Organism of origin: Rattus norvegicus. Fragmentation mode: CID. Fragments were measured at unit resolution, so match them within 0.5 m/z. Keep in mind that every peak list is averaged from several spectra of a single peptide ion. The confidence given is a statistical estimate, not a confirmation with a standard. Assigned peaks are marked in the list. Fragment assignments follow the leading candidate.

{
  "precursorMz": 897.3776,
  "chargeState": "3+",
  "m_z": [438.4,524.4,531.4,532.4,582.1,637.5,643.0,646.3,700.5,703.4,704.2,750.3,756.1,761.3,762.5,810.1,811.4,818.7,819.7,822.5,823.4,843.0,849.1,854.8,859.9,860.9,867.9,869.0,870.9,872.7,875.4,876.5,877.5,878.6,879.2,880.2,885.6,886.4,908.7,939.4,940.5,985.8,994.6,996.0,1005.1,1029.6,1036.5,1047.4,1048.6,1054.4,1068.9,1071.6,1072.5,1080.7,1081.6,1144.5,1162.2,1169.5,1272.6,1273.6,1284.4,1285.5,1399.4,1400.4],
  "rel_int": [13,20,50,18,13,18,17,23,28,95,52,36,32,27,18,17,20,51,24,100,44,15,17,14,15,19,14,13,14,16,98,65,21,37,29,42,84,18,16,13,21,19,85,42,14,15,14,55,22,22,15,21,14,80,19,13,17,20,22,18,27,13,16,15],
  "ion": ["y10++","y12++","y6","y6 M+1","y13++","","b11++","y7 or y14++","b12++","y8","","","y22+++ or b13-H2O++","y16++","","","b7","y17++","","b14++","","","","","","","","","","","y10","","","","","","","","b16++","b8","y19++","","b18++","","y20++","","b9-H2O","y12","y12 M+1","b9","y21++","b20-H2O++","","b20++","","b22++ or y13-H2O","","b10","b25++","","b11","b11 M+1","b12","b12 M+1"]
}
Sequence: Q[Gln->pyro-Glu]ALEEKEKDDDDEDGDGDGDGAAGKK
Estimated confidence: 99%
PTMs: cyclisation to pyroglutamate on Q1; Theoretical neutral mass: 2689.1111 Da; Bonds covered: 14 of 25; Protein match: Methionine aminopeptidase 2 (Metap2, P38062); Residues: 74-99; Residues whose order the peaks leave open: Q1-E5, G15-D16, G17-D18, G19-D20, G21-K25